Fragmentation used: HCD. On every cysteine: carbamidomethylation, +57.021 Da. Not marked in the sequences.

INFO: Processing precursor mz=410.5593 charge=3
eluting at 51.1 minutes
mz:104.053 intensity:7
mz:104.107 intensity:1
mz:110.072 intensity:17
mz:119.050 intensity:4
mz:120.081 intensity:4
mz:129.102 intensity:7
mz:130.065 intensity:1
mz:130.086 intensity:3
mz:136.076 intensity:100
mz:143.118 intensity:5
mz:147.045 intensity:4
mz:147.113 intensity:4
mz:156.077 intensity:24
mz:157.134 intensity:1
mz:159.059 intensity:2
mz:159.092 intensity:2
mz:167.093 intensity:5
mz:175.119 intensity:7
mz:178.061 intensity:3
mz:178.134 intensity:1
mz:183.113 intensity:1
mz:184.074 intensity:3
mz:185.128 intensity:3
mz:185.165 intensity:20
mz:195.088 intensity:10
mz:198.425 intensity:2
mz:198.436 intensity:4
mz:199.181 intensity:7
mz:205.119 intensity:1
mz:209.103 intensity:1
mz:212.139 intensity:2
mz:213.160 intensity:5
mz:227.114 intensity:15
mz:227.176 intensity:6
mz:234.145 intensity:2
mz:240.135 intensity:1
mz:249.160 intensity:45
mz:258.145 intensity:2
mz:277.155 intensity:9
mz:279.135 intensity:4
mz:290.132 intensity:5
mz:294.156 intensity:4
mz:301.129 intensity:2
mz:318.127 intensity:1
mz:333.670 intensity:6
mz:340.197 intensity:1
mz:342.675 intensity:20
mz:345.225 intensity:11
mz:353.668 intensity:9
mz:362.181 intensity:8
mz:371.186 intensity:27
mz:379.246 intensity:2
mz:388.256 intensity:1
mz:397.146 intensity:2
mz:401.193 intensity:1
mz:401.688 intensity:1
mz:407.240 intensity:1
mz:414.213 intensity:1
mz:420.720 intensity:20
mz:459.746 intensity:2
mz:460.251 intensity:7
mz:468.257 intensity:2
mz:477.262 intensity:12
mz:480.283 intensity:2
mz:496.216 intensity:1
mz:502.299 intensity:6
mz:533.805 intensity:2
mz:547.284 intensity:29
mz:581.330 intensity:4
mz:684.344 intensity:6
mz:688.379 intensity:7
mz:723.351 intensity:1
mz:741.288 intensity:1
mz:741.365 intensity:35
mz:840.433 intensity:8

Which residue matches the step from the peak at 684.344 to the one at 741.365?
Peak-to-peak difference 57.021; matches glycine (G), residue mass 57.021.

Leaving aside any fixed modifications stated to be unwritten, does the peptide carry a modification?
No reportable modification.

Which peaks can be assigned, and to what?
y1 = 175.119 | y3 = 345.225 | y4 = 460.251 | y5 = 547.284 | y6 = 684.344 | y6^2 = 342.675 | y7 = 741.365 | y7^2 = 371.186 | y8 = 840.433 | y8^2 = 420.720 | y9^2 = 477.262 | y10^2 = 533.805 | b2 = 277.155 | y6-18^2 = 333.670 | y7-18 = 723.351 | y7-18^2 = 362.181 | y9-18^2 = 468.257 | a2 = 249.160 | GH-28 internal = 167.093 | LV-28 internal = 185.165 | GH internal = 195.088 | LL-28 internal = 199.181 | LV internal = 213.160 | LL internal = 227.176 | VGH internal = 294.156 | GHSD internal = 397.146 | LVGH internal = 407.240 | immonium H = 110.072 | immonium Y = 136.076

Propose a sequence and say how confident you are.
YLLVGHSDVAR (firm)

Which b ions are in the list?
b2.

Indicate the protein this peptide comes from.
Peptidoglycan recognition protein 4 (PGLYRP4, Q96LB8), residues 343 to 353.

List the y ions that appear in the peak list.
y1, y3, y4, y5, y6, y7, y8, y9 and y10.

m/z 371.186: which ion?
m/z 371.186 is identified as y7^2, representing the last 7 residues (GHSDVAR), charge 2+.